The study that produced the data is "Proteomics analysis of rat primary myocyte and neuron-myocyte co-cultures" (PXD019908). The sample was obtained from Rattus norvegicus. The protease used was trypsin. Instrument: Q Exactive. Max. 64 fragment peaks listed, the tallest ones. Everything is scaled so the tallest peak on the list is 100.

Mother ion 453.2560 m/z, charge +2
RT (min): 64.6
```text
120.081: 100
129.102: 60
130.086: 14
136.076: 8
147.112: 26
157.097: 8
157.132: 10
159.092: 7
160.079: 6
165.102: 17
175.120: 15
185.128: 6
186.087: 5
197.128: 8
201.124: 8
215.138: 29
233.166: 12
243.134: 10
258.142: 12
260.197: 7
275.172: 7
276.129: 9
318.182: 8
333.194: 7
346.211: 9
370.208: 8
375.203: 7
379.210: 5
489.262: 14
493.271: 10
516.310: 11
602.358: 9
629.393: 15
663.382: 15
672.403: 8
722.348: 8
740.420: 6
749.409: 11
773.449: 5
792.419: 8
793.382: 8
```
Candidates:
1) IEFLQQK (confidence 0.45)
2) LEGIFAQK (confidence 0.40)
Another sequence also explains some of the peaks.
Neutral mass: 904.497 Da
Fragment assignments (best match):
  120.08 imm. F
  129.10 y1-H2O
  130.09 y1-NH3
  147.11 y1
  215.14 a2
  243.13 b2
  258.14 y2-NH3
  275.17 y2
  370.21 LQQ internal
  516.31 y4
  663.38 y5
  792.42 y6